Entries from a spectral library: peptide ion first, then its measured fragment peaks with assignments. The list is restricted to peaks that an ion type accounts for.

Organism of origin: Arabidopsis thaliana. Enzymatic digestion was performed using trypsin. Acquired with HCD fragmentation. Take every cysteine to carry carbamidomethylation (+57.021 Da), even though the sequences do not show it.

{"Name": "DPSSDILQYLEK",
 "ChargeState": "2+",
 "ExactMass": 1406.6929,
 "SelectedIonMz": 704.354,
 "peakList": [[129.102, 29, "y1-H2O+"], [130.086, 17, "y1-NH3+"], [136.075, 24, "imm(Y)"], [147.112, 28, "y1+"], [185.092, 100, "a2+"], [213.087, 49, "b2+"], [258.143, 26, "y2-H2O+"], [272.087, 18, "int. SSD-H2O"], [272.123, 12, "a3+"], [276.154, 25, "y2+"], [282.109, 35, "b3-H2O+"], [290.098, 14, "int. SSD"], [300.119, 34, "b3+"], [387.150, 32, "b4+"], [389.240, 31, "y3+"], [405.213, 42, "int. LQY"], [406.199, 13, "int. YLE"], [470.257, 15, "int. DILQ"], [484.166, 18, "b5-H2O+"], [502.178, 43, "b5+"], [552.302, 62, "y4+"], [615.266, 16, "b6+"], [663.338, 16, "y5-NH3+"], [680.359, 40, "y5+"], [728.333, 39, "b7+"], [793.443, 54, "y6+"], [906.532, 27, "y7+"], [1021.557, 31, "y8+"], [1108.588, 56, "y9+"], [1195.606, 38, "y10+"]]}
Probability: 99%

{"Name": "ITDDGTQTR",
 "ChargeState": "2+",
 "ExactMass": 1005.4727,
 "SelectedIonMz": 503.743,
 "peakList": [[112.087, 2, "imm(R-NH3)"], [158.092, 5, "y1-NH3+"], [175.118, 12, "y1+"], [187.143, 36, "a2+"], [189.087, 4, "int. TD-CO"], [197.128, 13, "b2-H2O+"], [215.138, 14, "b2+"], [217.081, 7, "int. TD"], [259.140, 5, "y2-NH3+"], [276.166, 4, "y2+"], [404.223, 3, "y3+"], [544.282, 5, "y5-H2O+"], [545.267, 7, "y5-NH3+"], [562.294, 82, "y5+"], [659.315, 4, "y6-H2O+"], [660.298, 4, "y6-NH3+"], [677.321, 58, "y6+"], [774.338, 8, "y7-H2O+"], [792.348, 100, "y7+"], [875.387, 14, "y8-H2O+"], [893.396, 93, "y8+"]]}
Probability: 99%